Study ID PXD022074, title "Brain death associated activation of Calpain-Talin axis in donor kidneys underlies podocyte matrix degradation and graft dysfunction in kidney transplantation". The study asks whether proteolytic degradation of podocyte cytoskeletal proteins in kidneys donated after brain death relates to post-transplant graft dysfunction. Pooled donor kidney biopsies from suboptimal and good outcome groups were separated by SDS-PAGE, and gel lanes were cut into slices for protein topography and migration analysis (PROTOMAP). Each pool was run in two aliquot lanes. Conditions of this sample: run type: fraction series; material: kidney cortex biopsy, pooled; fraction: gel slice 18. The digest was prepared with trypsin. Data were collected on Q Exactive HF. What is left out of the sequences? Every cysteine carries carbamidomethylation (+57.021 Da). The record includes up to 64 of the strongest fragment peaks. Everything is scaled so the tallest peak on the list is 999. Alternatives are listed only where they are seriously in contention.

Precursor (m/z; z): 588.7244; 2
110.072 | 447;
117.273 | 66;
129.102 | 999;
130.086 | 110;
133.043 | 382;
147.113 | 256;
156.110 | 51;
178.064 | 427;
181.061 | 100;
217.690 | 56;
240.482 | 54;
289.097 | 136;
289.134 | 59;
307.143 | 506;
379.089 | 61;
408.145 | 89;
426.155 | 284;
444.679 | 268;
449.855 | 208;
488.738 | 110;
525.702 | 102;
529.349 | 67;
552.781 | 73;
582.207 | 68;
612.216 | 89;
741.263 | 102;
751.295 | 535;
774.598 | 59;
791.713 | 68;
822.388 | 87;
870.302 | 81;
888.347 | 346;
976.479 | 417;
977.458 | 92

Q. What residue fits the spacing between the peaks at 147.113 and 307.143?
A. Gap of 160.030 observed, consistent with residue mass 160.031 for cysteine (C) with carbamidomethylation.

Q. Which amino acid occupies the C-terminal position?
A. K, that is, lysine.

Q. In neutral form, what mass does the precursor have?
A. Evaluating 2 × (m/z − 1.00728) gives 1175.434 Da.

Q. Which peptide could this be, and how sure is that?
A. CQHGEEECK, 99%

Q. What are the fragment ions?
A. {"129.102": "y1-H2O+", "751.295": "y6+", "307.143": "y2+", "110.072": "H immonium", "133.043": "a1+", "888.347": "y7+", "426.155": "b3+", "444.679": "y7++", "147.113": "y1+", "289.097": "b2+", "130.086": "y1-NH3+", "741.263": "b6+", "408.145": "b3-H2O+", "612.216": "b5+", "870.302": "b7+", "289.134": "y2-H2O+"}

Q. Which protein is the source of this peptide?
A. Gamma-interferon-inducible lysosomal thiol reductase (IFI30, P13284), residues 117 to 125.

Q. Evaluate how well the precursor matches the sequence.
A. Since the calculated m/z is 588.7241, the error works out to +0.6 ppm.

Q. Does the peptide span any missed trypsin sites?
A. No missed sites.

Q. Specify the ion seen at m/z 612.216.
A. m/z: 612.216 | Ion: b5+ | Description: the first 5 residues (CQHGE), charge 1+